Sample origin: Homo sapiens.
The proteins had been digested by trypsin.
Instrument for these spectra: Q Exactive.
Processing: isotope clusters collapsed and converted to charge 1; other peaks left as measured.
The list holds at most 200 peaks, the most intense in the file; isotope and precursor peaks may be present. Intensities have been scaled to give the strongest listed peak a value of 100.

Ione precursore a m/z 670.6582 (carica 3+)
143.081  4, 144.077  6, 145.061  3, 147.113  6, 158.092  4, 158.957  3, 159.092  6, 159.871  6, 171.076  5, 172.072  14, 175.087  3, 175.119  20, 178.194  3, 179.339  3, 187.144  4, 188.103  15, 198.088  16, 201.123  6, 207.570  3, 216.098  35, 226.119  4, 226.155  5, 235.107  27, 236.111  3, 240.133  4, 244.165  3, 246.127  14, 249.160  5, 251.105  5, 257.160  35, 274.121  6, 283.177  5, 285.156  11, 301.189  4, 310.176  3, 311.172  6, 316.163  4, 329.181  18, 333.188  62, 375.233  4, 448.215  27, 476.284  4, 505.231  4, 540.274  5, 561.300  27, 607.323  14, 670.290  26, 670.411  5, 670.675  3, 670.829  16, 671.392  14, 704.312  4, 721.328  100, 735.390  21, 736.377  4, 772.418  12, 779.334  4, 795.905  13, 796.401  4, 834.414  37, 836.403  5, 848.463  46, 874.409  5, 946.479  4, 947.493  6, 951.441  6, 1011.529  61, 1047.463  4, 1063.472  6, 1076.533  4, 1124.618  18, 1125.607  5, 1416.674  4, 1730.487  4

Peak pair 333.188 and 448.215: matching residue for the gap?
The spacing comes out at 115.027. That corresponds to aspartate (D), residue mass 115.027.

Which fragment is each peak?
- y6, 721.328
- y3, 333.188
- y7, 834.414
- y4-NH3^2+, 216.098
- a2, 257.160
- y4, 448.215
- y5, 561.300
- y1, 175.119
- int(LC[Carbamidomethyl]-CO), 246.127
- b1, 172.072
- b2, 285.156
- a1, 144.077
- y8, 947.493
- b8, 1063.472
- int(LC[Carbamidomethyl]), 274.121
- y1-NH3, 158.092
- y9, 1076.533
- y3-NH3, 316.163

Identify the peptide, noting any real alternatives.
[Carbamidomethyl]-NLNEKDYELLC[Carbamidomethyl]LDGTR
How sure: probable
Lower-ranked matches: none

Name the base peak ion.
At m/z 721.328: y6, corresponding to the last 6 residues (CLDGTR), charge 1+.